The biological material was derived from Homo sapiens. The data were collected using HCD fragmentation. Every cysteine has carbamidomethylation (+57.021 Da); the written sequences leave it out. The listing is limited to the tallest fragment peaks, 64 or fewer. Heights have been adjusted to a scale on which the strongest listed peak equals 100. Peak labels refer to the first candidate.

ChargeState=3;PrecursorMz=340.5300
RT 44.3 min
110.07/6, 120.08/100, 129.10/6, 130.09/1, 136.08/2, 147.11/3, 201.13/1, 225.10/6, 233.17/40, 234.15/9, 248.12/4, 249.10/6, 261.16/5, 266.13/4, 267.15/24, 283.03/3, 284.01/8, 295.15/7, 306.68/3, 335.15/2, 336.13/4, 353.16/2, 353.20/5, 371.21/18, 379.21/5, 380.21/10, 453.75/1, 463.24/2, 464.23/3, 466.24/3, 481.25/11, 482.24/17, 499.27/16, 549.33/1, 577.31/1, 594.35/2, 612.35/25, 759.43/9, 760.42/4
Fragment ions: 147.11: y1, 234.15: y2, 371.21: y3, 499.27: y4, 612.35: y5, 306.68: y5++, 759.43: y6, 380.21: y6++, 453.75: y7++, 261.16: b2, 129.10: y1-H2O, 130.09: y1-NH3, 353.20: y3-H2O, 481.25: y4-H2O, 482.24: y4-NH3, 594.35: y5-H2O, 233.17: a2, 225.10: HS internal, 266.13: QH internal, 267.15: FF-CO internal, 295.15: FF internal, 335.15: QHS-H2O internal, 353.16: QHS internal, 379.21: IQH internal, 466.24: IQHS internal, 110.07: immonium H, 120.08: immonium F
Possible peptides: {"LFFIQHSK": 0.99}
Modified residues: none
Monoisotopic mass: 1018.5600 Da
Precursor mass error: +8.0 ppm
Protein: Serpin B6 (SERPINB6, P35237)
Protein positions: 356-363
Residues the ladder does not order: none